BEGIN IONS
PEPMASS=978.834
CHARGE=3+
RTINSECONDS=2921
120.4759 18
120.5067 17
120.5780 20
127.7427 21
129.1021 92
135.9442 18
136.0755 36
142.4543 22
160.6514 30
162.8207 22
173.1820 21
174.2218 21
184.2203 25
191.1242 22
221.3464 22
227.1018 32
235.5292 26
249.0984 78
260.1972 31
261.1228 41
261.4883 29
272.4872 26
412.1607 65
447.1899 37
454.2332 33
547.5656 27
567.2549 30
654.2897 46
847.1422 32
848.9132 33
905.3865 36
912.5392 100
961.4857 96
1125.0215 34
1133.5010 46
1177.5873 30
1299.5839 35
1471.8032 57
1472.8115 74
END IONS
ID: (pyro)-QHYLEHNLDTTKPYEGIPELLAELK
Estimated confidence: 90%
Formula: C134H204N32O42
Share of listed intensity explained: 51%
Observed mass: 2933.480 Da
Residues the ladder does not order: Q1-H2, L4-E5, H6-N7, L8-D9, T10-K12, P13-I17, P18-E19, L20-E23, L24-K25
Peak identities: y(2)+ at 260.1972, y(8)+ at 912.5392, y(13)+ at 1471.8032, b(2)+ at 249.0984, b(3)+ at 412.1607, b(5)+ at 654.2897, b(7)+ at 905.3865, b(9)+ at 1133.5010, b(9)++ at 567.2549, b(19)++ at 1125.0215, y(1)-H2O+ at 129.1021, int. PYEG at 447.1899, imm. Y at 136.0755, y(13)+ M+1 at 1472.8115

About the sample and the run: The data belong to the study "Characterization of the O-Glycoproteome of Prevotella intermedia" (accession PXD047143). Organism: Prevotella intermedia ATCC 25611 = DSM 20706. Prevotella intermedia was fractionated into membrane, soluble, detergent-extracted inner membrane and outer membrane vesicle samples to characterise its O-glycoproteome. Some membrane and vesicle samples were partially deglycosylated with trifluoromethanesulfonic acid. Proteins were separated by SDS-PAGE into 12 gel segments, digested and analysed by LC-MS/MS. Recorded for this sample: strain: ATCC 25611. The proteins underwent trypsin digestion. Measured on Orbitrap Fusion Lumos.